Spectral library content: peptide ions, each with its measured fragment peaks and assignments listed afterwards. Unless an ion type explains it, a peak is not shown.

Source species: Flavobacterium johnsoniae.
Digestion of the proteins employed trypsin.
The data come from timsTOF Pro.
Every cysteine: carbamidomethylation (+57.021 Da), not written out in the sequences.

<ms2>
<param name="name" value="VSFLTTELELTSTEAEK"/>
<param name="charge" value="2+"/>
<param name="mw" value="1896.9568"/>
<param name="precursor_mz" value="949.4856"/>
<peak_mz>258.143 419.266 447.259 530.295 548.310 664.310 760.389 765.368 778.401 856.426 873.475 878.454 1007.475 1120.584 1249.640 1350.686</peak_mz>
<RelativeIntensity>172 416 208 168 591 166 228 400 265 123 147 195 390 999 278 201</RelativeIntensity>
<ion>"y2-H2O" "a4" "b4" "b5-H2O" "b5" "y6" "b7-H2O" "y7" "b7" "y15²⁺" "b8-H2O" "y8" "y9" "y10" "y11" "y12"</ion>
</ms2>
Est. probability: 0.99